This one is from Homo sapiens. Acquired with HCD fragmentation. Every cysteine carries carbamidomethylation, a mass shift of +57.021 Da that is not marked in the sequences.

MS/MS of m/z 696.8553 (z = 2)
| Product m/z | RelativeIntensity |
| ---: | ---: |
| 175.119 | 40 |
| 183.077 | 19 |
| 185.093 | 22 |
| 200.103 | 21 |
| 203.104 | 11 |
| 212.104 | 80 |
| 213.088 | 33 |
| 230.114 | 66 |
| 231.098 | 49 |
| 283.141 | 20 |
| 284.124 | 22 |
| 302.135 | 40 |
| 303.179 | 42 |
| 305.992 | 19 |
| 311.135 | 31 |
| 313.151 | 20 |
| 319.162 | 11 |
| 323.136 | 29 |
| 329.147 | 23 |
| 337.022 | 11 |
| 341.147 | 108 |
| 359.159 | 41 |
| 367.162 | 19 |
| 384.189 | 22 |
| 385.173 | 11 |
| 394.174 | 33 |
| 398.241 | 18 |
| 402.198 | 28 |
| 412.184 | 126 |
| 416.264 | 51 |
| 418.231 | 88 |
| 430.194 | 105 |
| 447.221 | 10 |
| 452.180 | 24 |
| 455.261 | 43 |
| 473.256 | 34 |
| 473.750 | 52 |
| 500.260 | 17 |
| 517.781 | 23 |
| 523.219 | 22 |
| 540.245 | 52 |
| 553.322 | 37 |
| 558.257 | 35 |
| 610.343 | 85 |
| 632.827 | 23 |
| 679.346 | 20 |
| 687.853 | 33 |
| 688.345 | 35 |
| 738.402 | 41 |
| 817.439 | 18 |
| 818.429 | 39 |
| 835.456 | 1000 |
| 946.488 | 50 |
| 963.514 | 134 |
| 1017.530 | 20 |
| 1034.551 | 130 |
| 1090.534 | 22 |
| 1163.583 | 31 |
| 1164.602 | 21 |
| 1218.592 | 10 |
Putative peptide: GATEAQPQGHLQR (99%)
Mods: none
Elemental formula: C57H93N21O20
Calculated monoisotopic mass: 1391.6906 Da
Precursor error: +3.9 ppm
Matched intensity: 86%
Bond coverage: 11 of 12
Organism: Homo sapiens
Measured neutral mass: 1391.696 Da
Peak assignments:
m/z 175.119: y1
m/z 200.103: AQ internal
m/z 203.104: TE-CO internal
m/z 212.104: b3-H2O
m/z 213.088: TE-H2O internal
m/z 230.114: b3
m/z 231.098: TE internal
m/z 283.141: PQG internal
m/z 284.124: ATE-H2O internal
m/z 302.135: ATE internal
m/z 303.179: y2
m/z 311.135: EAQ-H2O internal
m/z 329.147: EAQ internal
m/z 341.147: b4-H2O
m/z 359.159: b4
m/z 402.198: a5
m/z 412.184: b5-H2O
m/z 416.264: y3
m/z 418.231: y7++
m/z 430.194: b5
m/z 473.750: y8-NH3++
m/z 517.781: y9++
m/z 540.245: b6-H2O
m/z 553.322: y4
m/z 558.257: b6
m/z 610.343: y5
m/z 632.827: y11++
m/z 687.853: parent-H2O++
m/z 688.345: parent-NH3++
m/z 738.402: y6
m/z 818.429: y7-NH3
m/z 835.456: y7
m/z 946.488: y8-NH3
m/z 963.514: y8
m/z 1017.530: y9-NH3
m/z 1034.551: y9
m/z 1090.534: b11
m/z 1218.592: b12